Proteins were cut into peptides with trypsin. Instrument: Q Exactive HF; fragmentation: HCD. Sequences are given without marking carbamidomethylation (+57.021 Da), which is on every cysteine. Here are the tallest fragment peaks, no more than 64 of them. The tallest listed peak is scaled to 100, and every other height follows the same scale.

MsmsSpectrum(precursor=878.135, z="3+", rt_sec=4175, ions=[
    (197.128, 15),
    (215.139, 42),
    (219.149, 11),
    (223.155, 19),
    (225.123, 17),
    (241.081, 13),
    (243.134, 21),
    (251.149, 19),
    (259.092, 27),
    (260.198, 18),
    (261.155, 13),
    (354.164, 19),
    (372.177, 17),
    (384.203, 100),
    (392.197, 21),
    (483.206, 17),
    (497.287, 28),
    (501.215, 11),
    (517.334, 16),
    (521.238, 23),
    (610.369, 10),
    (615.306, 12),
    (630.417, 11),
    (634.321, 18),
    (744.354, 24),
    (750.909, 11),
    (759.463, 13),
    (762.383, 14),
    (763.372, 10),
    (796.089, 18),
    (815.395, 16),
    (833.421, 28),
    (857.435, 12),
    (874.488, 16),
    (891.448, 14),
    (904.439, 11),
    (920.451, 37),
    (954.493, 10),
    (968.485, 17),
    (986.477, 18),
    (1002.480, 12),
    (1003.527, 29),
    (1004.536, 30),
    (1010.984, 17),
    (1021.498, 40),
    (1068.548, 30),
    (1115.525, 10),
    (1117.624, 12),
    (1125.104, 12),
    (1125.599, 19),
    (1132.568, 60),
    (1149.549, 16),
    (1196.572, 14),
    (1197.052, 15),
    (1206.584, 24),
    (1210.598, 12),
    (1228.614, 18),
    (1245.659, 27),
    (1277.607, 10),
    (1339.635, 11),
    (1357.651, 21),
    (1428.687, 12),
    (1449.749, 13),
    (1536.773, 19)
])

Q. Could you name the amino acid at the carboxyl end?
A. Lysine, written K.

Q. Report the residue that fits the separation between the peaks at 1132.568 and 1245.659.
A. The step is 113.091; leucine or isoleucine (L/I) has residue mass 113.084 and matches it.

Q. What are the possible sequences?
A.
* VFHILDKDKSGFIEEDELGSILK: 99%

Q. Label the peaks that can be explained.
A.
mz,ion
260.198,y2
517.334,y5
630.417,y6
759.463,y7
874.488,y8
1003.527,y9
1132.568,y10
1245.659,y11
1449.749,y13
1536.773,y14
954.493,y17(2+)
1068.548,y19(2+)
1125.104,y20(2+)
796.089,y21(3+)
384.203,b3
497.287,b4
610.369,b5
750.909,b13(2+)
1228.614,y11-17
219.149,a2
1004.536,y9 M+1
1125.599,y20(2+) M+1
Another precursor seems to contribute: ELEEISERLEEAGGATSAQIEMNK [z=3] - b2 243.134, y2 261.155, b3 372.177, y3 392.197, y4 521.238, y5 634.321, y6 762.383, y7 833.421, y8 920.451, b8 986.477, y9 1021.498, y11 1149.549, y12 1206.584, y13 1277.607, b11 1357.651, b12 1428.687